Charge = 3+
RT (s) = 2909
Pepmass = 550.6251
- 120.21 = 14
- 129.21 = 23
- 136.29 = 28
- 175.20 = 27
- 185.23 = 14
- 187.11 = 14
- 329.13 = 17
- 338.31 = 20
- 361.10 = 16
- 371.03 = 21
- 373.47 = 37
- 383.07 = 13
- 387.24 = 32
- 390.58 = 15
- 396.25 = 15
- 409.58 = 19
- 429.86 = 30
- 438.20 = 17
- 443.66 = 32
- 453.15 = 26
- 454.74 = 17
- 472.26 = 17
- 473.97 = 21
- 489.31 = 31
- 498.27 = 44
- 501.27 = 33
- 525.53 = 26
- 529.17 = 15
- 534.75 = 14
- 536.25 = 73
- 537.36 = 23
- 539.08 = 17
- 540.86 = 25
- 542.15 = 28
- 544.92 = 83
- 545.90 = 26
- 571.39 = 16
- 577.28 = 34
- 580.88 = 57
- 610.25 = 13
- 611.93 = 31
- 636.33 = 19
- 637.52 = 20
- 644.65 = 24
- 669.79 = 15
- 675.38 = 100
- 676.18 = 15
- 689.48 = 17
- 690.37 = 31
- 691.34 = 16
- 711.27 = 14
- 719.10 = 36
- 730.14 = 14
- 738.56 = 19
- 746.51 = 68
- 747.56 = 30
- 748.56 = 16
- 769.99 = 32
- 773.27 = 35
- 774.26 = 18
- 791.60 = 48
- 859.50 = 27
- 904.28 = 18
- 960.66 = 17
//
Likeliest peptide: (carb)-RYVDLTIAGEKADR [0.55]
Observed mass: 1648.853 Da
Peak identities: 175.20 -> y1; 338.31 -> y6²⁺; 361.10 -> y3; 396.25 -> b6²⁺; 489.31 -> y4; 544.92 -> prec-H2O³⁺; 577.28 -> b4; 644.65 -> y12²⁺; 675.38 -> y6; 690.37 -> b5; 691.34 -> b5 iso1; 738.56 -> b13²⁺; 746.51 -> y7; 747.56 -> y7 iso1; 859.50 -> y8; 960.66 -> y9

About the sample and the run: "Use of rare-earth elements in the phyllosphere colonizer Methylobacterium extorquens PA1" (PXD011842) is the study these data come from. The sample material stems from Methylorubrum extorquens PA1. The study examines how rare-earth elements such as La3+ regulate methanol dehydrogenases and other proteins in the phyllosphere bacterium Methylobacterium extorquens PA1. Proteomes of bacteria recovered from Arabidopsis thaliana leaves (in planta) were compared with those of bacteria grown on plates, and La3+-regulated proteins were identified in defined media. Proteins were cut into peptides with trypsin. MS/MS on Orbitrap Fusion, fragmentation by HCD. Low-resolution MS/MS; allow 0.5 m/z on fragment masses.